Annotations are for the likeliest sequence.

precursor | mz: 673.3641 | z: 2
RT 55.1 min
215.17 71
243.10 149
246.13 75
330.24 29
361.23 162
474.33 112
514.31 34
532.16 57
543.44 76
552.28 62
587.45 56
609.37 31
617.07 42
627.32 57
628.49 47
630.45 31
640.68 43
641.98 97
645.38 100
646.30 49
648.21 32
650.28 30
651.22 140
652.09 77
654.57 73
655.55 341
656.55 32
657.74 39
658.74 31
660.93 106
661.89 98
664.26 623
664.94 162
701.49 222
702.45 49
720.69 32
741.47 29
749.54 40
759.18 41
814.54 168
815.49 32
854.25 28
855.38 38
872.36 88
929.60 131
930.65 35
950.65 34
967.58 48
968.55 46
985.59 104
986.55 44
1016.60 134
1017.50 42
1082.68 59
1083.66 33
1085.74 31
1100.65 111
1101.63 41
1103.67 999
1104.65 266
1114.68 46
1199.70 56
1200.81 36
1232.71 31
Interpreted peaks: 215.17 is a2; 243.10 is b2; 246.13 is y2; 330.24 is b3; 361.23 is y3; 474.33 is y4; 514.31 is b5-H2O; 532.16 is b5; 587.45 is y5; 627.32 is b6-H2O; 645.38 is b6; 646.30 is b6 M+1; 664.26 is p-H2O++; 701.49 is y6; 702.45 is y6 M+1; 741.47 is b7-H2O; 814.54 is y7; 815.49 is y7 M+1; 855.38 is b8-NH3; 872.36 is b8; 929.60 is y8; 930.65 is y8 M+1; 967.58 is b9-H2O; 985.59 is b9; 986.55 is b9 M+1; 1016.60 is y9; 1017.50 is y9 M+1; 1082.68 is b10-H2O; 1100.65 is b10; 1101.63 is b10 M+1; 1103.67 is y10; 1104.65 is y10 M+1; 1199.70 is b11; 1200.81 is b11 M+1; 1232.71 is y11
Call: LESSDINLIDVK
ID confidence: very high
Other contenders: none
Formula: C58H100N14O22
Precursor error: -0.0 ppm
Intensity explained: 69%
From protein: UDP-N-acetylmuramoyl-tripeptide--D-alanyl-D-alanine ligase (murF, Q182Y9)
Residues: 77-88
Observed mass: 1344.714 Da
Order not shown by the fragments: none

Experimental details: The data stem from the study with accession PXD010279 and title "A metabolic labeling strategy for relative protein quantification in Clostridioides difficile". The sample was sourced from Clostridioides difficile 630. Sample details: strain: 630Δerm; material: cells; extract: cytosolic protein fraction; medium: brain heart infusion (BHI) complex medium; time: late exponential phase; internal standard: 15N-labelled cells grown on 15N-CDCM. Protein digestion was performed with trypsin. Recorded with CID fragmentation (instrument: LTQ Orbitrap Velos). MS2 resolution: low (0.5 m/z tolerance).